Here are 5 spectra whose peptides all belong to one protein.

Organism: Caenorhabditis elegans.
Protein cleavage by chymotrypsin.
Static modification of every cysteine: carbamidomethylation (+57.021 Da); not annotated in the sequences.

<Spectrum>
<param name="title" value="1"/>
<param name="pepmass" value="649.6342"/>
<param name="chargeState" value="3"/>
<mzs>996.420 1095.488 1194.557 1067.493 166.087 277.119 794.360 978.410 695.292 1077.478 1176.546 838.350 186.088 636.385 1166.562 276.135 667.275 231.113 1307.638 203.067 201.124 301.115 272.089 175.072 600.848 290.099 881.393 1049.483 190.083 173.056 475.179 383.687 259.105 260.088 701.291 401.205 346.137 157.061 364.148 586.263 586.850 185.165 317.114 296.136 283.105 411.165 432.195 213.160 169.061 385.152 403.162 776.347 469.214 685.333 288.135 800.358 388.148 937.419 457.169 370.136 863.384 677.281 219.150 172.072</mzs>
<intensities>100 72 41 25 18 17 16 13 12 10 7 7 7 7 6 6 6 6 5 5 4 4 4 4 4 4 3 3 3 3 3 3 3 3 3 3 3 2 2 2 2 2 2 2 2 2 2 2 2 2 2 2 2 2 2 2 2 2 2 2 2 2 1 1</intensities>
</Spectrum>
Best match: TGHN[+0.9840]HFVSDVVISSDGQF - secure, 98%
Fragment annotation: 996.420 -> b9, 1095.488 -> b10, 1194.557 -> b11, 1067.493 -> a10, 166.087 -> y1, 277.119 -> y2-NH3, 794.360 -> b7, 978.410 -> b9-H2O, 695.292 -> b6, 1077.478 -> b10-H2O, 1176.546 -> b11-H2O, 186.088 -> int(GQ), 1166.562 -> a11, 276.135 -> y2-H2O, 1307.638 -> b12, 203.067 -> int(SD), 201.124 -> int(IS), 301.115 -> int(DGQ), 272.089 -> int(SSD-H2O), 175.072 -> int(SS), 290.099 -> int(SSD), 881.393 -> b8, 1049.483 -> y10-NH3, 173.056 -> int(DG), 260.088 -> int(SDG), 401.205 -> int(VSDV), 157.061 -> int(SS-H2O), 185.165 -> int(VI-CO), 296.136 -> b3, 411.165 -> b4, 432.195 -> b8-H2O^2, 213.160 -> int(VI), 776.347 -> b7-H2O, 388.148 -> int(SDGQ), 863.384 -> b8-H2O, 677.281 -> b6-H2O

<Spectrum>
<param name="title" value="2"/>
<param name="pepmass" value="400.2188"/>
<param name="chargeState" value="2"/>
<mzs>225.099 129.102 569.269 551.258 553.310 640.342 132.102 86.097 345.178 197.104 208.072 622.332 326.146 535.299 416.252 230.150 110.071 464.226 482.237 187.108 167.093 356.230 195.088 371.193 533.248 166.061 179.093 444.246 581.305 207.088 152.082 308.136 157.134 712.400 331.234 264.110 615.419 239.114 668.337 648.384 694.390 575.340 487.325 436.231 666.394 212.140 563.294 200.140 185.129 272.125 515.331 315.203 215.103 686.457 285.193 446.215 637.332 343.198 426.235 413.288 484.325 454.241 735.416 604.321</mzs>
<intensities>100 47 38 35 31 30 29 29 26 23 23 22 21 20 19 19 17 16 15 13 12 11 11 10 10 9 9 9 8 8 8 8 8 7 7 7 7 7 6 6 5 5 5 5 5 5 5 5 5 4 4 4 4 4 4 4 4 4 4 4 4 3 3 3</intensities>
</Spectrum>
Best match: SHTKDVL - secure, 99%
Fragment annotation: 225.099 -> b2, 569.269 -> b5, 551.258 -> b5-H2O, 640.342 -> a6, 132.102 -> y1, 86.097 -> imm. L/I, 345.178 -> int(TKD), 197.104 -> a2, 326.146 -> b3, 230.150 -> int(TK), 110.071 -> imm. H, 482.237 -> int(HTKD), 187.108 -> int(DV-CO), 444.246 -> int(TKDV), 207.088 -> b2-H2O, 308.136 -> b3-H2O, 712.400 -> y6, 239.114 -> int(HT), 668.337 -> b6, 694.390 -> y6-H2O, 575.340 -> y5, 436.231 -> b4-H2O, 212.140 -> int(TK-H2O), 215.103 -> int(DV), 343.198 -> int(KDV), 454.241 -> b4

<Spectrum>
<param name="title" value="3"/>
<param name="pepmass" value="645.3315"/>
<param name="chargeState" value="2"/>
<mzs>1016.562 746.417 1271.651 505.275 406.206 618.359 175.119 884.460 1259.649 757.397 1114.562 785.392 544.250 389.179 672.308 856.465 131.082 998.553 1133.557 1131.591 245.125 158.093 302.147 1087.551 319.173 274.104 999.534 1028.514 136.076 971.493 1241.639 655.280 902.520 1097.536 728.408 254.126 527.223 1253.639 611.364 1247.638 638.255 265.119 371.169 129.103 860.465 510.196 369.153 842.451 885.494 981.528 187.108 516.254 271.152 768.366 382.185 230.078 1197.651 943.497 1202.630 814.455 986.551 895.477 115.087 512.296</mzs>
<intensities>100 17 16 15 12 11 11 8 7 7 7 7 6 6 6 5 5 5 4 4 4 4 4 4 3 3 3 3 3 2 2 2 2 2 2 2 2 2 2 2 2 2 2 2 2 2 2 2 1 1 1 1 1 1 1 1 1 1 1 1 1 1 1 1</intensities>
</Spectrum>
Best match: SADNRQIVSGSR - secure, 99%
Fragment annotation: 1016.562 -> y9, 746.417 -> y7, 505.275 -> y5, 406.206 -> y4, 618.359 -> y6, 175.119 -> y1, 884.460 -> b8, 757.397 -> a7, 1114.562 -> y10-NH3, 785.392 -> b7, 544.250 -> b5, 389.179 -> y4-NH3, 672.308 -> b6, 856.465 -> a8, 131.082 -> a2, 998.553 -> y9-H2O, 1131.591 -> y10, 245.125 -> y2-NH3, 158.093 -> y1-NH3, 302.147 -> y3-NH3, 319.173 -> y3, 274.104 -> b3, 999.534 -> y9-NH3, 1028.514 -> b10, 971.493 -> b9, 655.280 -> b6-NH3, 902.520 -> y8, 1097.536 -> b11-H2O, 728.408 -> y7-H2O, 527.223 -> b5-NH3, 885.494 -> y8-NH3, 187.108 -> int(VS), 516.254 -> a5, 271.152 -> int(NR), 768.366 -> b7-NH3, 230.078 -> int(DN), 943.497 -> a9, 1202.630 -> y11, 512.296 -> int(NRQI)

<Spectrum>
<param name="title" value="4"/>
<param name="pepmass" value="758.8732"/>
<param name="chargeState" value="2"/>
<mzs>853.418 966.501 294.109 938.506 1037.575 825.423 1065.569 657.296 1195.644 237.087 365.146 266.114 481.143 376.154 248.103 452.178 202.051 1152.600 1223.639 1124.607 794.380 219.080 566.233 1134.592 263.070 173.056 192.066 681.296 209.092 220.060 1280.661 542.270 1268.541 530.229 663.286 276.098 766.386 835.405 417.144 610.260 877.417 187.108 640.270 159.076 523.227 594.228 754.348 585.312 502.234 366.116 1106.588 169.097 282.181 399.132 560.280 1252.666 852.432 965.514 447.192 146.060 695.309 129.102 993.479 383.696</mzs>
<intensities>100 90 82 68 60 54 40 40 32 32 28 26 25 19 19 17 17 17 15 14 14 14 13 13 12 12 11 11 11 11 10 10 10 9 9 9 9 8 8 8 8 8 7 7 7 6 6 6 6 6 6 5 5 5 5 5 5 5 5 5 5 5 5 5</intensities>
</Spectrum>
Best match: SPSNRDPVIVSAGW[+31.9898] - probable, 90%
Fragment annotation: 853.418 -> b8, 966.501 -> b9, 294.109 -> y2, 938.506 -> a9, 1037.575 -> a10, 825.423 -> a8, 1065.569 -> b10, 657.296 -> b6, 1195.644 -> a12, 237.087 -> y1, 365.146 -> y3, 452.178 -> y4, 1152.600 -> b11, 1223.639 -> b12, 1124.607 -> a11, 1134.592 -> b11-H2O, 1280.661 -> b13, 542.270 -> b5, 276.098 -> y2-H2O, 835.405 -> b8-H2O, 187.108 -> int(VS), 640.270 -> b6-NH3, 159.076 -> int(SA), 754.348 -> b7, 169.097 -> int(VS-H2O), 1252.666 -> a13

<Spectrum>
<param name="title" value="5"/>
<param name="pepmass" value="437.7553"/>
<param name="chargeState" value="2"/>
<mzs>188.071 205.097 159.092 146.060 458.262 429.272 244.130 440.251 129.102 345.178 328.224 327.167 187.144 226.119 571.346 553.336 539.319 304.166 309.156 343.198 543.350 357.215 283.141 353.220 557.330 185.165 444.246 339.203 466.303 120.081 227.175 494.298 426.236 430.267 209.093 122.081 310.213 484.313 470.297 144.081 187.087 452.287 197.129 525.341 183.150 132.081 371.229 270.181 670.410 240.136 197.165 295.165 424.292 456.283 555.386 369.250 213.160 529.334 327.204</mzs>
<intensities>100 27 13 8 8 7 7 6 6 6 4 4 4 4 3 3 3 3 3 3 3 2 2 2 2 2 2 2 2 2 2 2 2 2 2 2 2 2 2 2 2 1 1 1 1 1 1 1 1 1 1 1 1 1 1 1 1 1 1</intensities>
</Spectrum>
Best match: DKTILVW - secure, 99%
Fragment annotation: 205.097 -> y1, 159.092 -> imm. W, 458.262 -> b4, 244.130 -> b2, 440.251 -> b4-H2O, 345.178 -> b3, 328.224 -> int(TIL), 327.167 -> b3-H2O, 226.119 -> b2-H2O, 571.346 -> b5, 553.336 -> b5-H2O, 304.166 -> y2, 543.350 -> a5, 430.267 -> a4, 310.213 -> int(TIL-H2O), 187.087 -> y1-H2O, 670.410 -> b6

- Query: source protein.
  Small ribosomal subunit protein RACK1 (rack-1, Q21215).

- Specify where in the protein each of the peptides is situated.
  DKTILVW (39-45), TGHNHFVSDVVISSDGQF (66-83), SHTKDVL (109-115), SADNRQIVSGSR (120-131), SPSNRDPVIVSAGW (163-176).

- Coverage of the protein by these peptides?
  The peptides include 58 of the 325 residues of the protein (18%).